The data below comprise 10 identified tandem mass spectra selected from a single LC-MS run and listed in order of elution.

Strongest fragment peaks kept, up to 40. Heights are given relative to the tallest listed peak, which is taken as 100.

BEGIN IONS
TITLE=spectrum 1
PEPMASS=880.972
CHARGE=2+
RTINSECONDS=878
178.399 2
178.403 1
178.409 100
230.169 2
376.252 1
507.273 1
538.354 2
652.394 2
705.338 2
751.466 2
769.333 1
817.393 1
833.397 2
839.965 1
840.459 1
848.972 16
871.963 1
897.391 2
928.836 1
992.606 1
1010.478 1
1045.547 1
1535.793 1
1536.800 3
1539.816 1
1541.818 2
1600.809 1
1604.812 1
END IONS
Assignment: [TMTpro]-SDM[Oxidation]DQIVNSK[TMTpro]
Certainty: probable
Peak identities: 507.273 = b(2), 538.354 = y(2), 652.394 = y(3), 705.338 = b(4)-CH4SO, 751.466 = y(4), 769.333 = b(4), 833.397 = b(5)-CH4SO, 848.972 = prec-CH4SO^2+, 871.963 = prec-H2O^2+, 897.391 = b(5), 992.606 = y(6), 1010.478 = b(6), 1045.547 = b(7)-CH4SO

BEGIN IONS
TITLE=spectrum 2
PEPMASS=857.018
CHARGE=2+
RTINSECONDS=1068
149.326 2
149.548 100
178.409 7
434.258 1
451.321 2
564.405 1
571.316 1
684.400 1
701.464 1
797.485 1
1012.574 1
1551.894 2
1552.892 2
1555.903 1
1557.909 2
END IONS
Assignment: [TMTpro]-EHLLTNHLK[TMTpro]
Certainty: probable
Peak identities: 434.258 = b(1), 451.321 = y(1), 564.405 = y(2), 571.316 = b(2), 684.400 = b(3), 701.464 = y(3), 797.485 = b(4), 1012.574 = b(6)

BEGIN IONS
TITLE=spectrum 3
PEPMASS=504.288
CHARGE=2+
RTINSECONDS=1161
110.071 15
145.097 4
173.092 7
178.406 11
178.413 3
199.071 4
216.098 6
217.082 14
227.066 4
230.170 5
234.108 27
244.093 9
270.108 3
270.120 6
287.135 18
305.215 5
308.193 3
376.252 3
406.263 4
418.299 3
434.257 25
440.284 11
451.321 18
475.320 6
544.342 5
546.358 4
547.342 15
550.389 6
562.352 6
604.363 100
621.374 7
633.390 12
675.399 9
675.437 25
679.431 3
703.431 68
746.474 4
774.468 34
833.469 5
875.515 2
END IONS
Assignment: [TMTpro]-ELGVATN
Certainty: probable
Peak identities: 145.097 = internal-AT-CO, 173.092 = internal-AT, 216.098 = y(2)-H2O, 217.082 = y(2)-NH3, 234.108 = y(2), 287.135 = y(3)-H2O, 305.215 = intact tag, 406.263 = a(1), 434.257 = b(1), 547.342 = b(2), 604.363 = b(3), 675.437 = a(4), 703.431 = b(4), 746.474 = a(5), 774.468 = b(5), 875.515 = b(6)
Apparently also in the isolation window: [TMTpro]-AVSAAEEVK[TMTpro] (3+, m/z 504.64): 451.321 = y(1), 475.320 = b(2), 550.389 = y(2), 562.352 = b(3), 633.390 = b(4), 679.431 = y(3), 833.469 = b(6)

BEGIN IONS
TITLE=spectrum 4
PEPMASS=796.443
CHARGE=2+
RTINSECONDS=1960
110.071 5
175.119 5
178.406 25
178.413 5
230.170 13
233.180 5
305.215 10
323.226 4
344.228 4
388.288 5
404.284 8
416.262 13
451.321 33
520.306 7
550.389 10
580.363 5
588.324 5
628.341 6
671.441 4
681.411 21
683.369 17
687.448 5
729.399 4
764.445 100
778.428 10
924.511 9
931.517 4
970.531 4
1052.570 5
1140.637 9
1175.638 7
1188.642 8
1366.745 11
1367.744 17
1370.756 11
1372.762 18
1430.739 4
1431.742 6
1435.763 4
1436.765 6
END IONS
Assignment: [TMTpro]-M[Oxidation]GLIQTPDQLR
Certainty: probable
Peak identities: 175.119 = y(1), 305.215 = intact tag, 416.262 = y(3), 628.341 = y(5), 671.441 = b(4)-CH4SO, 764.445 = prec-CH4SO^2+, 970.531 = y(8), 1140.637 = y(10)

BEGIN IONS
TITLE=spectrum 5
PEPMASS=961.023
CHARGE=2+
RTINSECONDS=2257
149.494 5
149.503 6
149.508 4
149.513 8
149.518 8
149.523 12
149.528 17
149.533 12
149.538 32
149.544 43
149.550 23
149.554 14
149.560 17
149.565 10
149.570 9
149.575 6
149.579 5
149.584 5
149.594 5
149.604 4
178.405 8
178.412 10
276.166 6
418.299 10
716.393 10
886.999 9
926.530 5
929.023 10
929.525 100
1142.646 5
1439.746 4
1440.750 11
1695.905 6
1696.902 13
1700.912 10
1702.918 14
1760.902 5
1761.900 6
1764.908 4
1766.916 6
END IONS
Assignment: [TMTpro]-LSQM[Oxidation]QSPIPLTETR
Certainty: probable
Peak identities: 276.166 = y(2), 418.299 = b(1), 716.393 = y(6), 926.530 = y(8), 929.023 = prec-CH4SO^2+, 1439.746 = y(13)-CH4SO

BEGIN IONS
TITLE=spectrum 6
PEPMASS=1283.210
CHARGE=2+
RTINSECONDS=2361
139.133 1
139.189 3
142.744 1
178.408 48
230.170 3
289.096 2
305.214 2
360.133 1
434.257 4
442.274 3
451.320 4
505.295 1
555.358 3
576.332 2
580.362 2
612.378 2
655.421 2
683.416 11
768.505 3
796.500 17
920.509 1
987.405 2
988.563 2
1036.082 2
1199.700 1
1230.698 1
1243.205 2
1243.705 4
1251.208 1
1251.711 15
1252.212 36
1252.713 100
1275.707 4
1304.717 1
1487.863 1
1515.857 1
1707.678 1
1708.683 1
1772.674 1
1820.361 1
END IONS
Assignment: [TMTpro]-EAATLEVERPLPM[Oxidation]EVEK[TMTpro]
Certainty: probable
Peak identities: 305.214 = intact tag, 434.257 = b(1), 451.320 = y(1), 505.295 = b(2), 576.332 = b(3), 580.362 = y(2), 988.563 = y(6)-CH4SO, 1251.208 = prec-CH4SO^2+

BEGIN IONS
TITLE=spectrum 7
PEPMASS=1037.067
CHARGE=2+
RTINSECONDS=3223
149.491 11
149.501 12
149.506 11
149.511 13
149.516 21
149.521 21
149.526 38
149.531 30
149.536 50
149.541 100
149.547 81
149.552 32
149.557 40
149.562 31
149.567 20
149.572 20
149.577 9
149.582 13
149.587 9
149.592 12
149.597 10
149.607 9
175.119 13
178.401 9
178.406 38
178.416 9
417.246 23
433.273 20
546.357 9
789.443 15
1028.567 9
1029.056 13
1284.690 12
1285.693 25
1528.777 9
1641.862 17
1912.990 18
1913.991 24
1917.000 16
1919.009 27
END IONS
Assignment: [TMTpro]-QLQDQQAAQILDLER
Certainty: probable
Peak identities: 175.119 = y(1), 417.246 = y(3), 433.273 = b(1), 546.357 = b(2), 789.443 = b(4), 1028.567 = y(9), 1284.690 = y(11)

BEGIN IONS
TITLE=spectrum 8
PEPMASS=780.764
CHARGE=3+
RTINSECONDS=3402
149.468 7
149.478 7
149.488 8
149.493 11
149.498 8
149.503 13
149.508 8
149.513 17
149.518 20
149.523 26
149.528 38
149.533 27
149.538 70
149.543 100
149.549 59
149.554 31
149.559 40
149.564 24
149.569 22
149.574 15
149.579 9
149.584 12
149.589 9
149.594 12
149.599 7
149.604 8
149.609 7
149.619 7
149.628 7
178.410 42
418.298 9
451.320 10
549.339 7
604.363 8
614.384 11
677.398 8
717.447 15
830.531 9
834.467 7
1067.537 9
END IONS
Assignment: [TMTpro]-GEILIGGQSVTM[Oxidation]GYYK[TMTpro]
Certainty: probable
Peak identities: 451.320 = y(1), 604.363 = b(3), 614.384 = y(2), 717.447 = b(4), 830.531 = b(5), 834.467 = y(4)

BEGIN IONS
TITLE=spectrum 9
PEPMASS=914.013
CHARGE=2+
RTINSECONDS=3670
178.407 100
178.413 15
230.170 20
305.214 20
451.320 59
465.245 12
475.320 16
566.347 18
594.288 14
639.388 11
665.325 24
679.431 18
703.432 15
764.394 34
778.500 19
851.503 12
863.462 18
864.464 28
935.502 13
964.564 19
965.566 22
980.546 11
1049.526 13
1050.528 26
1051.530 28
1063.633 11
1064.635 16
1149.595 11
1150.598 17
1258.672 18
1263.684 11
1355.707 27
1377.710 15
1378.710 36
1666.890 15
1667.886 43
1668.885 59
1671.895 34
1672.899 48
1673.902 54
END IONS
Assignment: [TMTpro]-C[Carbamidomethyl]EAVVADVLDK[TMTpro]
Certainty: secure
Peak identities: 305.214 = intact tag, 451.320 = y(1), 465.245 = b(1), 566.347 = y(2), 594.288 = b(2), 665.325 = b(3), 679.431 = y(3), 764.394 = b(4), 778.500 = y(4), 863.462 = b(5), 964.564 = y(6), 965.566 = y(6) M+1, 1049.526 = b(7), 1063.633 = y(7)

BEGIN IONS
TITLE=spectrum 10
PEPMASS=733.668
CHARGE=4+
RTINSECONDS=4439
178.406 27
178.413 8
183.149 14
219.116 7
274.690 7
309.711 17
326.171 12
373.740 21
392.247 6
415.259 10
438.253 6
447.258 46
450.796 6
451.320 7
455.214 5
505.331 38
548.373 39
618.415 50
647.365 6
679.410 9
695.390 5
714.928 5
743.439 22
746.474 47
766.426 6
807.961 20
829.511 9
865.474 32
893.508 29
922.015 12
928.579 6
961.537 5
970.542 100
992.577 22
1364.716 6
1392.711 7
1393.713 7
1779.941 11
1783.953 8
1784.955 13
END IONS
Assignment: [TMTpro]-SLLQM[Oxidation]VPLDEGASERPLQVPK[TMTpro]
Certainty: secure
Peak identities: 274.690 = y(2)^2+, 326.171 = internal-PLD, 392.247 = b(1), 451.320 = y(1), 455.214 = internal-PLDE, 505.331 = b(2), 548.373 = y(2), 618.415 = b(3), 647.365 = y(15)^3+, 679.410 = y(9)^2+, 714.928 = y(10)^2+, 743.439 = y(11)^2+, 746.474 = b(4), 807.961 = y(12)^2+, 829.511 = b(5)-CH4SO, 865.474 = y(13)^2+, 893.508 = b(5), 922.015 = y(14)^2+, 928.579 = b(6)-CH4SO, 961.537 = y(15)-H2O^2+, 970.542 = y(15)^2+, 992.577 = b(6)

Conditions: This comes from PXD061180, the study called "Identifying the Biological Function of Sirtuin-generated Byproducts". Species sampled: Homo sapiens. HCT116 NP-40 lysates treated 30 min with 1 mM metabolite or water, heated 48-58 °C, soluble fraction pooled, SP3 trypsin/LysC digestion, TMTpro labelling, basic RP fractionation (12 fractions), nanoLC-MS/MS on Orbitrap Fusion Lumos, HCD MS2. Conditions of this sample: strain: HCT116; material: cell lysate; extract: soluble fraction after 48-58 °C heat gradient; multiplexed treatments: water control, O-acetyl-ADP-ribose, ADP-ribose, nicotinamide, NAD, AMP (1 mM each). Enzyme: trypsin. Acquisition details: instrument Orbitrap Fusion Lumos, fragmentation HCD.